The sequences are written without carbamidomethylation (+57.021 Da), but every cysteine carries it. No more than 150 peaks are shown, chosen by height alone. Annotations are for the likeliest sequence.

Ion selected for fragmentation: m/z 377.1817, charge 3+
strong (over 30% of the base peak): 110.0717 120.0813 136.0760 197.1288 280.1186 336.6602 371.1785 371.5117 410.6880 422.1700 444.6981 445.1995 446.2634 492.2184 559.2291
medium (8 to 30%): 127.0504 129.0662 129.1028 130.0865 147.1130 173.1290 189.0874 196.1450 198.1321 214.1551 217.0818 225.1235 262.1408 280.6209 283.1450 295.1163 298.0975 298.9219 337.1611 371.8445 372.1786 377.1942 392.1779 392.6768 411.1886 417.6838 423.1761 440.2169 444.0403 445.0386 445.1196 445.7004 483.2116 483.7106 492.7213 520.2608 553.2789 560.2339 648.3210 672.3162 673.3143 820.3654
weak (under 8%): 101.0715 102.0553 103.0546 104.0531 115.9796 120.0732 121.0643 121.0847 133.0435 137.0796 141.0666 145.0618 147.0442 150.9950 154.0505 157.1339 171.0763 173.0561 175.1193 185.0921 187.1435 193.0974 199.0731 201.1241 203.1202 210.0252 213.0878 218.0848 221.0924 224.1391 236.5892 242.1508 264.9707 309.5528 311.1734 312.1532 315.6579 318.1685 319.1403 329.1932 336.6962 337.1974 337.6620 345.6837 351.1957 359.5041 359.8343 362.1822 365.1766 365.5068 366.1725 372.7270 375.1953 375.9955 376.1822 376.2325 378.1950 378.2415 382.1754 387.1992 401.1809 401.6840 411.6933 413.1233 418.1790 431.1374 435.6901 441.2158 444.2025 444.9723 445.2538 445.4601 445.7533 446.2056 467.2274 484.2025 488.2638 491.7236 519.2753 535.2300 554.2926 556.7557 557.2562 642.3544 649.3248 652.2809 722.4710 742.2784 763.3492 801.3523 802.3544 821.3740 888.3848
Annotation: prec-H2O³⁺ (371.1785), y7²⁺ (444.6981), prec-H2O³⁺ M+1 (371.5117), y4 (559.2291), b8²⁺ (492.2184), y3 (422.1700), y5²⁺ (336.6602), immonium H (110.0717), y4²⁺ (280.1186), y1-H2O (129.1028), prec-H2O³⁺ M+2 (371.8445), int(SE-CO) (189.0874), y6-H2O²⁺ (392.1779), int(SE) (217.0818), y5 (672.3162), b4-H2O (440.2169), y1 (147.1130), y1-NH3 (130.0865), b8²⁺ M+1 (492.7213), y5²⁺ M+1 (337.1611), y4 M+1 (560.2339), b8-NH3²⁺ (483.7106), prec-H2O³⁺ M+3 (372.1786), y6-H2O²⁺ M+1 (392.6768), y2 (262.1408), y4²⁺ M+1 (280.6209), a2 (214.1551), b8-H2O²⁺ (483.2116), int(LS-CO) (173.1290), b2-NH3 (225.1235), y5 M+1 (673.3143), y3 M+1 (423.1761), int(HC) (298.0975), b2-H2O (224.1391), y6²⁺ (401.1809), y7 (888.3848), int(HCD) (413.1233), immonium E (102.0553), y5²⁺ M+2 (337.6620), b4-H2O M+1 (441.2158), int(LS) (201.1241), b5-NH3 (554.2926), y6 (801.3523), y6²⁺ M+1 (401.6840), b3-NH3 (312.1532), b2 (242.1508), b6-H2O²⁺ (345.6837), y7-H2O²⁺ (435.6901), b3-H2O (311.1734), int(SELH) (467.2274), a1 (101.0715), y6 M+1 (802.3544), int(SE-H2O) (199.0731), int(SE) M+1 (218.0848), immonium C(cam) (133.0435)
Proposed peptide: QLSELHCDK, 0.99
Mods: only the fixed ones
Mass error: -0.1 ppm
Cleavages seen: 7 of 8
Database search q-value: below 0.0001
Observed mass: 1128.523 Da
Cleavage: one end was not made by the enzyme
Order not fixed by the main ion series: Q1-L2

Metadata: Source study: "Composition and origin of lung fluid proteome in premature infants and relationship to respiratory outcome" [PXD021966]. The biological material was derived from Homo sapiens. Sample conditions: material: tracheal aspirate; clinical group: intubated premature infant with lung injury. The protein sample was treated with trypsin for digestion. MS/MS on Q Exactive, fragmentation by HCD.